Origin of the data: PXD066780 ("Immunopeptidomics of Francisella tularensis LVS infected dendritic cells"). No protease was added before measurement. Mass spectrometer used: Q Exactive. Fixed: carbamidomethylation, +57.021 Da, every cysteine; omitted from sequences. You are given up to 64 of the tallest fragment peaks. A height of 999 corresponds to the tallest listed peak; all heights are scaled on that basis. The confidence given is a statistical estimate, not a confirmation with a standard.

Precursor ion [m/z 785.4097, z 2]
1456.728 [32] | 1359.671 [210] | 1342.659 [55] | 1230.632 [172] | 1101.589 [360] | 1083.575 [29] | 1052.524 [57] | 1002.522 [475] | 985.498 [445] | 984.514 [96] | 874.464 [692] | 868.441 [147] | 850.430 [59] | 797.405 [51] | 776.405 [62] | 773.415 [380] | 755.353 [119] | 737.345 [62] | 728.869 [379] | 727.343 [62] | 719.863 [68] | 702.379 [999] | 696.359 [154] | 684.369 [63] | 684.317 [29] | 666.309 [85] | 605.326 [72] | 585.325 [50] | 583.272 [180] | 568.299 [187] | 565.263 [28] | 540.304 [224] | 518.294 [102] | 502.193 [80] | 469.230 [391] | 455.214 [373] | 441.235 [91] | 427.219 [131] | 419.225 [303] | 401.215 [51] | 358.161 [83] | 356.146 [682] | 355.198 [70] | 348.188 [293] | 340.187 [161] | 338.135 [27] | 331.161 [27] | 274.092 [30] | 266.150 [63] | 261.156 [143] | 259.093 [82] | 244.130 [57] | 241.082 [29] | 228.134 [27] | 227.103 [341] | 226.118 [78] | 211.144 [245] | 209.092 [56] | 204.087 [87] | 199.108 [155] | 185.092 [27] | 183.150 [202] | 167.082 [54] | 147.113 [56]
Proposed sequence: LPEEVQTAPSVASNK
Reliability: 99%
Mods: none
Molecular formula: C67H112N18O25
Matched intensity: 92%
Cleavages seen: 14 of 14
Species: Mus musculus
Residues whose order the peaks leave open: none
Fragment ions: 147.11 y1+; 167.08 internal PS-H2O; 183.15 a2+; 185.09 internal PS; 199.11 internal PE-CO; 209.09 internal PE-H2O; 211.14 b2+; 227.10 internal PE; 228.13 internal VQ; 241.08 internal EE-H2O; 244.13 y2-NH3+; 259.09 internal EE; 261.16 y2+; 331.16 y3-NH3+; 338.14 internal PEE-H2O; 340.19 b3+; 348.19 y3+; 355.20 internal APSV; 356.15 internal PEE; 358.16 internal EEV; 401.22 y4-H2O+; 419.23 y4+; 441.24 a4+; 455.21 internal PEEV; 469.23 b4+; 518.29 y5+; 540.30 a5+; 568.30 b5+; 583.27 internal PEEVQ; 605.33 y6+; 684.32 internal PEEVQT; 684.37 y7-H2O+; 696.36 b6+; 702.38 y7+; 719.86 y14-H2O++; 728.87 y14++; 773.42 y8+; 776.41 p-H2O++; 797.41 b7+; 850.43 b8-H2O+; 868.44 b8+; 874.46 y9+; 984.51 y10-H2O+; 985.50 y10-NH3+; 1002.52 y10+; 1052.52 b10+; 1083.58 y11-H2O+; 1101.59 y11+; 1230.63 y12+; 1342.66 y13-NH3+; 1359.67 y13+; 1456.73 y14+